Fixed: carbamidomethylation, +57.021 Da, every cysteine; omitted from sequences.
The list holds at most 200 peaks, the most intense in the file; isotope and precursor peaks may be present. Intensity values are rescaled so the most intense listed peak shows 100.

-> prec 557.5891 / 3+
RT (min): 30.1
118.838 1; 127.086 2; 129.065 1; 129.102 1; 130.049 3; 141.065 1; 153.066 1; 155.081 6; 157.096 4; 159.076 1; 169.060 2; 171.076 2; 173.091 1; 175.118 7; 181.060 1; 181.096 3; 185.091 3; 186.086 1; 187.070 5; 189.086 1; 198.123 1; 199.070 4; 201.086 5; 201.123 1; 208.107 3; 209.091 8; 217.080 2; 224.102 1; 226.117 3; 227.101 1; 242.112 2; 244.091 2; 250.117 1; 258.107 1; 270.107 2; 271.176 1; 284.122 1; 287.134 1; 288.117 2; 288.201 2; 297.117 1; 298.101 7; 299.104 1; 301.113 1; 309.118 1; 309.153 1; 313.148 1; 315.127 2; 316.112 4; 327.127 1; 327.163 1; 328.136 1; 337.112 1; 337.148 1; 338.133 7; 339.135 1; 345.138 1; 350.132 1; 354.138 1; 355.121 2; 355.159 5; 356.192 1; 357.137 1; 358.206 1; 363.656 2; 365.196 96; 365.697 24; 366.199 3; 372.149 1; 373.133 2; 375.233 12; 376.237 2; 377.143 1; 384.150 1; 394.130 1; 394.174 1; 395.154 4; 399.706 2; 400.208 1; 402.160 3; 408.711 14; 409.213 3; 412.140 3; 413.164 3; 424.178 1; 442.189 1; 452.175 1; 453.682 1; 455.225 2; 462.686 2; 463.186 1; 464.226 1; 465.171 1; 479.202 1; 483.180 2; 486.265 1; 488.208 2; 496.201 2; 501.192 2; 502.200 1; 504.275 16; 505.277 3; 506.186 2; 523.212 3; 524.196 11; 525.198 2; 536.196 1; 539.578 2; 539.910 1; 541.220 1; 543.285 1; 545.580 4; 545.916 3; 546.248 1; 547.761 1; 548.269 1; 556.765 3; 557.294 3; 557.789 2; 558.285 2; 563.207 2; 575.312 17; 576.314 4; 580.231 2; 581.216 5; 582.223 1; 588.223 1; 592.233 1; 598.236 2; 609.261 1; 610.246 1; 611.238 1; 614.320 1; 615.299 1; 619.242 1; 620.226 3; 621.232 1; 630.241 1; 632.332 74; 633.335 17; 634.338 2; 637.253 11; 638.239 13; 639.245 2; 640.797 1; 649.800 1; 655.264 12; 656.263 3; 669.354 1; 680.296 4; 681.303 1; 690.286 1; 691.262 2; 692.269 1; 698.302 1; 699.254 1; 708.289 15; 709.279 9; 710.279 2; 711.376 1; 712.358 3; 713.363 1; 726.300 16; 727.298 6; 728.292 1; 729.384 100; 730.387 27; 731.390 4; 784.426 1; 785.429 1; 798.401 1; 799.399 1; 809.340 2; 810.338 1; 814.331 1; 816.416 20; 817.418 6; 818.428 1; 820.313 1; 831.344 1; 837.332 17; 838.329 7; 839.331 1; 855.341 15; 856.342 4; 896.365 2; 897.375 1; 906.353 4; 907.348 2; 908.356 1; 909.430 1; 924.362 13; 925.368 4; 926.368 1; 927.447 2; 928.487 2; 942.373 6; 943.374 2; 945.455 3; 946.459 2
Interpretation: QPEGEGGAESPGAESLR
Reliability: 0.99
Also possible: none
PTMs: none
Theoretical neutral mass: 1669.7544 Da
Matched intensity: 86%
Bonds covered: 14 of 16
Protein's organism: Homo sapiens
Measured neutral mass: 1669.745 Da
Ions assigned:
127.09,int. PG-CO
129.07,int. GA
155.08,int. PG
157.10,int. SP-CO
159.08,int. EG-CO
169.06,int. EG-H2O
173.09,int. AE-CO
175.12,y1
185.09,int. SP
186.09,int. GGA
187.07,int. EG
189.09,int. ES-CO
198.12,a2
199.07,int. ES-H2O
201.09,int. AE
201.12,int. SL
208.11,b2-H2O
209.09,b2-NH3
217.08,int. ES
224.10,int. SPG-H2O
226.12,b2
227.10,int. PE
242.11,int. SPG
244.09,int. GEG
258.11,int. GAE
270.11,int. AES-H2O
271.18,y2-NH3
284.12,int. PEG
288.12,int. AES
288.20,y2
298.10,int. EGE-H2O
299.10,int. EGE-H2O+i
301.11,int. GEGG
313.15,int. SPGA
315.13,int. EGGA
316.11,int. EGE
327.16,a3
337.15,b3-H2O
338.13,b3-NH3
339.14,b3-NH3+i
345.14,int. GAES
355.16,b3
356.19,y7-H2O^2
358.21,y3-NH3
365.20,y7^2
365.70,y7^2+i
366.20,y7^2+2i
373.13,int. EGEG
375.23,y3
376.24,y3+i
394.17,b4-H2O
395.15,b4-NH3
399.71,y8-H2O^2
400.21,y8-H2O^2+i
408.71,y8^2
409.21,y8^2+i
413.16,int. PEGE
442.19,int. PGAES
464.23,y9-H2O^2
486.27,y4-H2O
504.28,y4
505.28,y4+i
523.21,b5-H2O
524.20,b5-NH3
525.20,b5-NH3+i
541.22,b5
575.31,y5
576.31,y5+i
580.23,b6-H2O
581.22,b6-NH3
582.22,b6-NH3+i
598.24,b6
614.32,y6-H2O
632.33,y6
633.34,y6+i
634.34,y6+2i
637.25,b7-H2O
638.24,b7-NH3
639.25,b7-NH3+i
649.80,y14-H2O^2
655.26,b7
656.26,b7+i
698.30,a8
708.29,b8-H2O
709.28,b8-NH3
710.28,b8-NH3+i
711.38,y7-H2O
712.36,y7-NH3
713.36,y7-NH3+i
726.30,b8
727.30,b8+i
729.38,y7
730.39,y7+i
731.39,y7+2i
798.40,y8-H2O
799.40,y8-H2O+i
816.42,y8
817.42,y8+i
818.43,y8+2i
837.33,b9-H2O
838.33,b9-H2O+i
839.33,b9-H2O+2i
855.34,b9
856.34,b9+i
924.36,b10-H2O
925.37,b10-H2O+i
926.37,b10-H2O+2i
927.45,y9-H2O
942.37,b10
943.37,b10+i
945.46,y9
946.46,y9+i

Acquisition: Species of origin: Homo sapiens. Proteolysis: trypsin. Dissociation method: HCD.